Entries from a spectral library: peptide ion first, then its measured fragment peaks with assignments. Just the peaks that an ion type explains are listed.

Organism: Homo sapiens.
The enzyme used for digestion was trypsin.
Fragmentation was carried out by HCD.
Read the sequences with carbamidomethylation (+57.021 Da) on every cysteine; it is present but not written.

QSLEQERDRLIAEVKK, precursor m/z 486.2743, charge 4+
• m/z 147.113, Int. 556 y1
• m/z 275.207, Int. 131 y2
• m/z 374.277, Int. 146 y3
• m/z 481.771, Int. 772 prec-H2O 4+
• m/z 482.021, Int. 999 prec-NH3 4+
• m/z 495.624, Int. 317 y12 3+
• m/z 538.637, Int. 649 y13 3+
• m/z 574.358, Int. 116 y5
• m/z 576.332, Int. 342 y14 3+
• m/z 599.332, Int. 263 b15 3+
• m/z 605.341, Int. 209 y15 3+
• m/z 775.901, Int. 426 b13-H2O 2+
• m/z 776.397, Int. 651 b13-NH3 2+
• m/z 825.434, Int. 246 b14-H2O 2+
• m/z 825.933, Int. 365 b14-NH3 2+
• m/z 889.977, Int. 243 b15-NH3 2+
Probability: 99%